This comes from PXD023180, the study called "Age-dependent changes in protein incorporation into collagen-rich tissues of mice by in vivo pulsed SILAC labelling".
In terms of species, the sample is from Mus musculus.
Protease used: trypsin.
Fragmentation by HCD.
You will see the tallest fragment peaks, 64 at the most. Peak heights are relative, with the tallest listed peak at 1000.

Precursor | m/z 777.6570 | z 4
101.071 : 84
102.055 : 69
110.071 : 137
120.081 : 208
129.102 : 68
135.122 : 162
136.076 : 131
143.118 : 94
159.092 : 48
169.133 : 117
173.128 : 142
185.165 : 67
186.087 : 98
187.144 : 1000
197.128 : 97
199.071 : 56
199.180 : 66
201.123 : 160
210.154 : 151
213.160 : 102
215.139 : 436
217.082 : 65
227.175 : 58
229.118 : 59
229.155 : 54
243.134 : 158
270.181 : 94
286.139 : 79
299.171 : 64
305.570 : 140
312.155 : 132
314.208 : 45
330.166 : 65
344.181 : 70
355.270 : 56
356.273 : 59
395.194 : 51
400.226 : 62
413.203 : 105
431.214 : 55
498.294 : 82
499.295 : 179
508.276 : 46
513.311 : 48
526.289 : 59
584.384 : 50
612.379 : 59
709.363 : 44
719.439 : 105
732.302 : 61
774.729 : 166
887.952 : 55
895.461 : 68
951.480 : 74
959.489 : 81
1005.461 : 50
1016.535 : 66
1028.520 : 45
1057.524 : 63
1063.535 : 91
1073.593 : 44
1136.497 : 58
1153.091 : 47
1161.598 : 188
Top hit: TIESILEPVAQQISHLVIMHEEGEVDGK[+6.0201], fairly confident
Mods: a heavy SILAC label on K28
Precursor mass error: +1.2 ppm
Share of listed intensity explained: 66%
Backbone bonds with an ion: 9 of 27
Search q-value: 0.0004
Protein: Vinculin (Vcl, Q64727)
Residues: 8-35
Taxon: Mus musculus
Precursor neutral mass: 3106.599 Da
Order not fixed by the main ion series: T1-I2, I5-E7, P8-V9, A10-I18, H20-E24, V25-D26, G27-K28
Peak labels:
| m/z | ion |
|---|---|
| 101.071 | immonium Q |
| 102.055 | immonium E |
| 110.071 | immonium H |
| 135.122 | y(1)-H2O |
| 173.128 | SI-CO internal |
| 185.165 | LV-CO internal |
| 187.144 | a(2) |
| 197.128 | b(2)-H2O |
| 199.071 | ES-H2O internal |
| 199.180 | IL-CO internal |
| 201.123 | SI internal |
| 210.154 | y(2) |
| 213.160 | LV internal |
| 215.139 | b(2) |
| 217.082 | ES internal |
| 227.175 | IL internal |
| 229.118 | EV internal |
| 243.134 | IE internal |
| 286.139 | GEV internal |
| 299.171 | VAQ internal |
| 312.155 | IES-H2O internal |
| 314.208 | SIL internal |
| 330.166 | IES internal |
| 344.181 | b(3) |
| 413.203 | b(4)-H2O |
| 431.214 | b(4) |
| 526.289 | b(5)-H2O |
| 709.363 | y(19)+++ |
| 774.729 | y(21)+++ |
| 895.461 | b(24)+++ |
| 1005.461 | y(9) |
| 1063.535 | y(19)++ |
| 1136.497 | y(10) |
| 1153.091 | y(21)-NH3++ |
| 1161.598 | y(21)++ |